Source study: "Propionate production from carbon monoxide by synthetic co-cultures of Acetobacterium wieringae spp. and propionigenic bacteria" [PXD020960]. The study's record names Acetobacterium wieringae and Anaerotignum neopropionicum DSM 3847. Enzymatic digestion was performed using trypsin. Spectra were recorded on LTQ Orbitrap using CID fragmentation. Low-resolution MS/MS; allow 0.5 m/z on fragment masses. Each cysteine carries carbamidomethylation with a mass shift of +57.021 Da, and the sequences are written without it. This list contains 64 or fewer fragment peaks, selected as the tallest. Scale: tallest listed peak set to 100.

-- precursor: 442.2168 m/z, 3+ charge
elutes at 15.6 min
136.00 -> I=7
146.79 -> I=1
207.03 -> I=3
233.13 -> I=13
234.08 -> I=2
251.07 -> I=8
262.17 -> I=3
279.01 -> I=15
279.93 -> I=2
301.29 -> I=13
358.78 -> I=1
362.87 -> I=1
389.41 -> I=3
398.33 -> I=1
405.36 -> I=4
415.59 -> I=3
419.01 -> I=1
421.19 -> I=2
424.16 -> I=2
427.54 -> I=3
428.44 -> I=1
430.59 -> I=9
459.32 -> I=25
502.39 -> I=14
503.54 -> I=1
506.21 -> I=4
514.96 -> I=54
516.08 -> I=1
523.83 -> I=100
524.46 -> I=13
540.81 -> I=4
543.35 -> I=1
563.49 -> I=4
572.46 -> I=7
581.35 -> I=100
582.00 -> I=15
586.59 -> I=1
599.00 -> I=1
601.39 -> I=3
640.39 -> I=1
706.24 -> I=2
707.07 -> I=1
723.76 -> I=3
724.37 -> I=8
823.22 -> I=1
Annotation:
* 389.41 = y(3)
* 502.39 = y(4)
* 601.39 = y(5)
* 301.29 = y(5)++
* 459.32 = y(8)++
* 523.83 = y(9)++
* 581.35 = y(10)++
* 279.01 = b(2)
* 724.37 = b(6)
* 514.96 = y(9)-H2O++
* 572.46 = y(10)-H2O++
* 251.07 = a(2)
* 503.54 = y(4) 13C
What it could be:
1. YDESNDVLNKK, probability 99%
Modifications: none | Chemical formula: C56H89N15O22 | Precursor mass error: -1.6 ppm | Matched intensity: 76% | Bond coverage: 6 of 10 | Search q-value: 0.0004 | Order not fixed by the main ion series: S4-D6, N9-K11